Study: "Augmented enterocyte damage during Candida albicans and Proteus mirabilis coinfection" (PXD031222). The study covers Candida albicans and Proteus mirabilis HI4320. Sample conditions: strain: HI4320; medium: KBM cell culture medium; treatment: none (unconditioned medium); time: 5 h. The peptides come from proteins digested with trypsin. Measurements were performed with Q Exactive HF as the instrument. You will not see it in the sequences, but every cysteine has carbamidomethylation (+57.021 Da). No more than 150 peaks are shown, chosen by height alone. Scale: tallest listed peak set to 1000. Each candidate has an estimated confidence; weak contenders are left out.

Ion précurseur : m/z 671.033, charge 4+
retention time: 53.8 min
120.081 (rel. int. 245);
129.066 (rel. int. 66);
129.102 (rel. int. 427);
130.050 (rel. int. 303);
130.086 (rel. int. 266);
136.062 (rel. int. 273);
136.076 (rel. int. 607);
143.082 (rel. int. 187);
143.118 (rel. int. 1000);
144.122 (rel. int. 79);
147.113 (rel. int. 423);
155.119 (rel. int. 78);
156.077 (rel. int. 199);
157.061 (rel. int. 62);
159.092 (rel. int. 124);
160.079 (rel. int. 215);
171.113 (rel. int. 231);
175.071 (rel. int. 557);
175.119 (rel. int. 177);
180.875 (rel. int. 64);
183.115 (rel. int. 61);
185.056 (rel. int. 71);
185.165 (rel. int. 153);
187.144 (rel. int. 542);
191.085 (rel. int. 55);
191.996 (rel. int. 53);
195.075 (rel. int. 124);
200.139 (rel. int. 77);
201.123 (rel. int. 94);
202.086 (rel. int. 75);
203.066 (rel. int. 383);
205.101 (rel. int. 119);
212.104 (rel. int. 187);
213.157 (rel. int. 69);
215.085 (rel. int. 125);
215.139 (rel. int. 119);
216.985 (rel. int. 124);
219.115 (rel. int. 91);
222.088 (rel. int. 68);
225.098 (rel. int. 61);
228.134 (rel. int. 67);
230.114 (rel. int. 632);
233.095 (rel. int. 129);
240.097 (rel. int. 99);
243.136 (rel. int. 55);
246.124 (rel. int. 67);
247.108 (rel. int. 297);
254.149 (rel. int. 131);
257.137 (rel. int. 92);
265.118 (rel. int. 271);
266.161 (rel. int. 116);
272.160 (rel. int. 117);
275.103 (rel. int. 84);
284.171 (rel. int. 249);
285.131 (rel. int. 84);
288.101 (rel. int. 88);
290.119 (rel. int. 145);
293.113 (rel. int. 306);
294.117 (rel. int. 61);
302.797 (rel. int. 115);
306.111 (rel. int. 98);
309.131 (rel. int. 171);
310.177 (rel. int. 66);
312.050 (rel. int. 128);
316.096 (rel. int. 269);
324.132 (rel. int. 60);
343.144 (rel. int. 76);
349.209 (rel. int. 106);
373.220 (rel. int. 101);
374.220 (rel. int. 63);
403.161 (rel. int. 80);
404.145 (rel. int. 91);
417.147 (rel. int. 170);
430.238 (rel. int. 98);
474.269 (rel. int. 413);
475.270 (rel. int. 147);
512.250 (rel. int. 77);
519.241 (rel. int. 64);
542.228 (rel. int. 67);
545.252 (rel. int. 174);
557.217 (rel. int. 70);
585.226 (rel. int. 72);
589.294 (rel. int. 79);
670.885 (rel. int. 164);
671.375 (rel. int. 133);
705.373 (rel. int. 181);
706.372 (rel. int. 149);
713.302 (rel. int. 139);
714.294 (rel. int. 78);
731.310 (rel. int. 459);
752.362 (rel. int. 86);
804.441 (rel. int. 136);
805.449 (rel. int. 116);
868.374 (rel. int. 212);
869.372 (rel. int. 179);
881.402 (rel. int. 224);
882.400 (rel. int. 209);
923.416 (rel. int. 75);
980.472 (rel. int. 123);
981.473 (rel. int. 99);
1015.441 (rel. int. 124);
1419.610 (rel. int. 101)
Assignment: DSMTQYEVNGHFEQFHGECTHK
Confidence in the match: 90%
Alternative assignments: -
Elemental formula: C114H161N33O39S2; Monoisotopic mass: 2680.1071 Da; Explained intensity: 32%; Backbone bonds with an ion: 8 of 21; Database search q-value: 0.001; Observed mass: 2680.103 Da
Labelled peaks: F immonium = 120.081, y1-H2O = 129.102, y1-NH3 = 130.086, Y immonium = 136.076, y1 = 147.113, a2 = 175.071, b2-H2O = 185.056, b2 = 203.066, y2-H2O = 266.161, y2 = 284.171, a3 = 306.111, internal-NGH = 309.131, b3-H2O = 316.096, internal-HGE = 324.132, b4-H2O = 417.147, y4 = 545.252, y6-H2O = 713.302, y6-NH3 = 714.294, y6 = 731.310, y7 = 868.374, y7 isotope = 869.372, y8 = 1015.441, y11 = 1419.610